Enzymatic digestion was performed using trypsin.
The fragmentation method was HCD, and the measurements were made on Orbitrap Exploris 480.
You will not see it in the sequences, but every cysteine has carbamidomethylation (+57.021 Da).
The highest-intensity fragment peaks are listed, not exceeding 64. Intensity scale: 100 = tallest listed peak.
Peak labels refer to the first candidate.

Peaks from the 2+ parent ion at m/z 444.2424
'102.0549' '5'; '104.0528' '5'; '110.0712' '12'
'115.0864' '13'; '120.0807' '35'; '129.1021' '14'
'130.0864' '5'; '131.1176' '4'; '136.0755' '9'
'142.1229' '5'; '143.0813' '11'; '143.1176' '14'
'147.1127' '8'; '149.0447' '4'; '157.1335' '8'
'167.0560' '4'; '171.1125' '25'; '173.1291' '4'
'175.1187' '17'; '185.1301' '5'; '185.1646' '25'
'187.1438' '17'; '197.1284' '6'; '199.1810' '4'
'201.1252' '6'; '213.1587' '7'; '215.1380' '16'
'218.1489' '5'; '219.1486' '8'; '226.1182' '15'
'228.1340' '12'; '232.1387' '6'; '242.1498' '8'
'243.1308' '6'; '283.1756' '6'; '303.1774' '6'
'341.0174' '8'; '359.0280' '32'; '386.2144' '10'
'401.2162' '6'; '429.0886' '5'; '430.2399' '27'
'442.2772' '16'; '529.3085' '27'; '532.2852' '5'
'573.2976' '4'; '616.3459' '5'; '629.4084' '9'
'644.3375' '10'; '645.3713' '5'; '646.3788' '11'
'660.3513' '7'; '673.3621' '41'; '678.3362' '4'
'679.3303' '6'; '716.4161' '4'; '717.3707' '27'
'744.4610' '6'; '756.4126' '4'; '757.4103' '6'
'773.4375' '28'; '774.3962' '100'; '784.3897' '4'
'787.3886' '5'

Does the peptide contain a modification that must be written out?
No modification to report.

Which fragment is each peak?
- y1 +R, 175.12
- y2 +G, 232.14
- y4 +PL, 442.28
- y5 +S, 529.31
- y6 +M, 660.35
- y7 +G, 717.37
- y8 +G, 774.40
- b2 +IG, 171.11
- b3 +G, 228.13
- a2, 143.12
- imm. M, 104.05

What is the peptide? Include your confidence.
IGGMSPLGR (confidence 99%)

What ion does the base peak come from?
The ion y8 accounts for m/z 774.3962: the last 8 residues (GGMSPLGR), charge 1+.

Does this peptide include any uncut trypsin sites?
Missed sites: 0.